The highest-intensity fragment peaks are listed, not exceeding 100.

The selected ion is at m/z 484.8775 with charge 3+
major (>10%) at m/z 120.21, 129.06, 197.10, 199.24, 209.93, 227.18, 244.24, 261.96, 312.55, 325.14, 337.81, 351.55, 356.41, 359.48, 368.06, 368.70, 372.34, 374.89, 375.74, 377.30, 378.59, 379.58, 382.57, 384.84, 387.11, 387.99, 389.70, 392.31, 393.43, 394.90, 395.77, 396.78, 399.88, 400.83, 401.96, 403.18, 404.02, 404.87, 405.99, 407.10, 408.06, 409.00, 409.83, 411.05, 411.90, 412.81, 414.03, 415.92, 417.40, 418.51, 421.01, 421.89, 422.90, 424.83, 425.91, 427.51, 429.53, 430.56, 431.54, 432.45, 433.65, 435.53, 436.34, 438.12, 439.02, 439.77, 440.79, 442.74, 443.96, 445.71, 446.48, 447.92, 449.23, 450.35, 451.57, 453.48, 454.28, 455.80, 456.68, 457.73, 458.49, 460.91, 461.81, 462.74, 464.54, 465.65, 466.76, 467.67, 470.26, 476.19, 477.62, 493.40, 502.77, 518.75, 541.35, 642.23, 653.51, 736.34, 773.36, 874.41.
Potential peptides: no confident match
Measured neutral mass: 1451.611 Da

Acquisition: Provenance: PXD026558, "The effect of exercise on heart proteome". The sample material stems from Mus musculus. Sample details: strain: C57BL/6J; material: heart left ventricle. Digested with trypsin. Instrument: Orbitrap Fusion (fragmentation by HCD). Low-resolution MS/MS; allow 0.5 m/z on fragment masses.